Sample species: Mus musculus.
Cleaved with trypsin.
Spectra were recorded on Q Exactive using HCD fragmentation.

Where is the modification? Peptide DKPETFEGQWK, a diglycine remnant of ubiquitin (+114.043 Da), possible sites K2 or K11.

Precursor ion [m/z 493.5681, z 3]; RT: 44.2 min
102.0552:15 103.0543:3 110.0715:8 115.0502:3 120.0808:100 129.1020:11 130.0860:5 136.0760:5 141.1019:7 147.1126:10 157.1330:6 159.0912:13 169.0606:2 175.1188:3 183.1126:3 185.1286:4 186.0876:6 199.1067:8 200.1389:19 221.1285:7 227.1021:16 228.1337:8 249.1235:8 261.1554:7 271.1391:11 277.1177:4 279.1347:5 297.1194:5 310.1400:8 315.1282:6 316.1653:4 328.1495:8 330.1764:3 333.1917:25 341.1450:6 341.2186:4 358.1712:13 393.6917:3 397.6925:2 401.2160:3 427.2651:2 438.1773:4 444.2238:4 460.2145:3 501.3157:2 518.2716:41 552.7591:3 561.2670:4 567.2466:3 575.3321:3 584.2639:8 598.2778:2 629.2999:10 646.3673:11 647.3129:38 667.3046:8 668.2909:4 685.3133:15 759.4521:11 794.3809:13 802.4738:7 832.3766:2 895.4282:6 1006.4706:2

What is seen for y2 at 333.1917, y4 at 518.2716 and y5 at 647.3129 fits K2 and does not fit K11. The location is K2: DK(gg)PETFEGQWK.

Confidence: confident
Assignments: 120.0808 (imm(F)), 518.2716 (y4), 647.3129 (y5), 333.1917 (y2), 227.1021 (internal PE), 685.3133 (b5), 102.0552 (imm(E)), 159.0912 (imm(W)), 358.1712 (b2), 794.3809 (y6), 129.1020 (y1-H2O), 147.1126 (y1), 629.2999 (y5-H2O), 199.1067 (internal PE-CO), 310.1400 (internal PET-H2O), 249.1235 (internal TF), 328.1495 (internal PET), 584.2639 (b4), 667.3046 (b5-H2O), 221.1285 (internal TF-CO), 895.4282 (y7), 315.1282 (internal EGQ), 341.1450 (b2-NH3), 186.0876 (internal GQ), 130.0860 (y1-NH3), 297.1194 (internal EGQ-H2O), 444.2238 (y3-NH3), 561.2670 (y9++), 277.1177 (internal FE), 668.2909 (b5-NH3), 316.1653 (y2-NH3), 330.1764 (a2), 832.3766 (b6), 1006.4706 (y8-H2O), 397.6925 (y6++)